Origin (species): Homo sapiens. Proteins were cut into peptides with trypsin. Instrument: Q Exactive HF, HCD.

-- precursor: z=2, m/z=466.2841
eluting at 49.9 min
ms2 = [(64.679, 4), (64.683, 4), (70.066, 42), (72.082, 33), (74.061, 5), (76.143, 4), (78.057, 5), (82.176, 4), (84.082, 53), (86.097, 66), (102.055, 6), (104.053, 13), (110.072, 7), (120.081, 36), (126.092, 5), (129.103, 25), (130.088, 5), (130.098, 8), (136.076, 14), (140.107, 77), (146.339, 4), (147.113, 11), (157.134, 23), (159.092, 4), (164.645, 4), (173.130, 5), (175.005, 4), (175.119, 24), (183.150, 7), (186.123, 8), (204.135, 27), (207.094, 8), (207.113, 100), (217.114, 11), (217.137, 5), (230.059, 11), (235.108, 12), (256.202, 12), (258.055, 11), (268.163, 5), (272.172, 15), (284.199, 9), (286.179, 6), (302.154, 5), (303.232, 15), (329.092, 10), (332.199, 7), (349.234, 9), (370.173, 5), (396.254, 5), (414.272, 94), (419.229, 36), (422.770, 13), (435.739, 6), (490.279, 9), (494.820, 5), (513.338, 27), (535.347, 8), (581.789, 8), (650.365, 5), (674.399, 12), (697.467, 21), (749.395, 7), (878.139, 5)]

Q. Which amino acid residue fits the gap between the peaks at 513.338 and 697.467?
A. Measured gap 184.129 versus residue mass 184.121: a match to lysine (K) with propionylation.

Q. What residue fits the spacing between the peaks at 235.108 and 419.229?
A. The separation is 184.121, consistent with lysine (K) with propionylation at residue mass 184.121.

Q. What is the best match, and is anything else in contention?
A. SFK[Propionyl]VPLGK (fairly high, 90%)

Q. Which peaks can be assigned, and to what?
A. 70.07: imm(P) | 72.08: imm(V) | 84.08: imm(K-17) | 86.10: imm(L/I) | 120.08: imm(F) | 129.10: y1-18 | 130.09: y1-17 | 147.11: y1 | 186.12: y2-18 | 204.14: y2 | 207.11: a2 | 235.11: b2 | 256.20: int(K[Propionyl]V-28) | 284.20: int(K[Propionyl]V) | 332.20: int(FK[Propionyl]) | 349.23: y6^2 | 414.27: y4 | 419.23: b3 | 422.77: y7^2 | 513.34: y5 | 697.47: y6

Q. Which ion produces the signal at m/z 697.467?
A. m/z 697.467 is identified as y6, representing the last 6 residues (KVPLGK), charge 1+.

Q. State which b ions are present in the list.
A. b2 and b3.

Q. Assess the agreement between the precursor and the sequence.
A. Calculated m/z: 466.2842; error: -0.2 ppm.

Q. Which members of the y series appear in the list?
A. y1, y2, y4, y5, y6 and y7.